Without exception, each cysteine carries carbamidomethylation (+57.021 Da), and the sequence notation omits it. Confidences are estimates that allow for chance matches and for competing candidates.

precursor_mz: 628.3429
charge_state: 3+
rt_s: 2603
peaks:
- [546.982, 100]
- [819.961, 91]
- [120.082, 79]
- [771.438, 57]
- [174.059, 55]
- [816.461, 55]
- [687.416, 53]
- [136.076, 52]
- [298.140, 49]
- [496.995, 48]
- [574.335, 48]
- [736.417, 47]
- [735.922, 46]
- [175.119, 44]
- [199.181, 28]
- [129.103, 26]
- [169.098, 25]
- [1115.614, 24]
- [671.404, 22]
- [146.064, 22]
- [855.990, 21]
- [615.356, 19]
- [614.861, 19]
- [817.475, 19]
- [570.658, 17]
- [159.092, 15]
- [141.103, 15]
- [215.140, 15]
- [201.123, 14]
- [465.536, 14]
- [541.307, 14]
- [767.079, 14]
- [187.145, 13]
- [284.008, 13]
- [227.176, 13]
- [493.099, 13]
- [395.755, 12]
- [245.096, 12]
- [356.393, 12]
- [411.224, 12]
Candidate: (+42.01)-MAPAEILNGKEISAQIR
Posterior probability: 99%
Lower-ranked matches: none in contention
Calculated monoisotopic mass: 1881.9982 Da; Precursor error: +4.6 ppm; Matched intensity: 65%; Backbone bonds with an ion: 11 of 16; From protein: C-1-tetrahydrofolate synthase, cytoplasmic (MTHFD1, P11586); Organism: Homo sapiens; Stretches of unproven order: N8-K10, S13-I16
Assignments:
m/z 141.103: int. AP-CO
m/z 146.064: a1
m/z 169.098: int. AP
m/z 174.059: b1
m/z 175.119: y1
m/z 199.181: int. IL-CO
m/z 201.123: int. IS
m/z 227.176: int. IL
m/z 245.096: b2
m/z 298.140: int. PAE
m/z 411.224: int. PAEI
m/z 546.982: y15+++
m/z 570.658: y16+++
m/z 574.335: y5
m/z 614.861: y11++
m/z 671.404: y12++
m/z 687.416: y6
m/z 735.922: y13++
m/z 771.438: y14++
m/z 816.461: y7
m/z 819.961: y15++
m/z 1115.614: y10

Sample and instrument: The sample derives from Homo sapiens. The peptides result from digestion with trypsin. Peptides were fragmented with HCD.